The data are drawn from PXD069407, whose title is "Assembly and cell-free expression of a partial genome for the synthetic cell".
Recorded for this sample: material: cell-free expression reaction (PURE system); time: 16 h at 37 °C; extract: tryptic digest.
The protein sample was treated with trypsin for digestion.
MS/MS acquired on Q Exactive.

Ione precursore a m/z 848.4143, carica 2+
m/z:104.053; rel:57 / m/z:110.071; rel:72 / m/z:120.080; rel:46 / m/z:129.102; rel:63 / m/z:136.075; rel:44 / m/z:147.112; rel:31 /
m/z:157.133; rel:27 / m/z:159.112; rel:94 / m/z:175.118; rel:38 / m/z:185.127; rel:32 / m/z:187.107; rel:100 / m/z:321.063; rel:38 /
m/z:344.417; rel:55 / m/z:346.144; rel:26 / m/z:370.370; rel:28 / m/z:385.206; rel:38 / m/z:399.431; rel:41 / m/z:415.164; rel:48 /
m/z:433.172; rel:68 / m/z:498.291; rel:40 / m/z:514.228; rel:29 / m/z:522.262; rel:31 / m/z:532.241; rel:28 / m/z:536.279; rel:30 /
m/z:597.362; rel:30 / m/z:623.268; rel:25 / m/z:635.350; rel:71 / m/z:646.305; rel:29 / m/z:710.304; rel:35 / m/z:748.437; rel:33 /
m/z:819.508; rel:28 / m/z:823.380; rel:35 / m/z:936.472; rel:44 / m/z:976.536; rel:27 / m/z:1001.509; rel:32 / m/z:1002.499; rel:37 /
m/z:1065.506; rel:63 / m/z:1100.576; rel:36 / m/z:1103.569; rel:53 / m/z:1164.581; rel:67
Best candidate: SVMDVVELISAM[Oxidation]EEK
Confidence: very strong, 99%
Next best: -
Theoretical neutral mass: 1694.8107 Da
Bonds covered: 9 of 14
Protein match: Large ribosomal subunit protein bL12 (rplL, P0A7K4)
Residues: 16-30
Measured neutral mass: 1694.814 Da
Peptide ends: one end was not made by the enzyme
Ions assigned: 147.112 y1+ | 623.268 y5+ | 710.304 y6+ | 823.380 y7+ | 936.472 y8+ | 1065.506 y9+ | 1164.581 y10+ | 187.107 b2+ | 433.172 b4+ | 532.241 b5+ | 129.102 y1-H2O+ | 646.305 y6-CH4SO+ | 1001.509 y9-CH4SO+ | 1100.576 y10-CH4SO+ | 415.164 b4-H2O+ | 514.228 b5-H2O+ | 159.112 a2+ | 346.144 int. VMD | 104.053 immonium M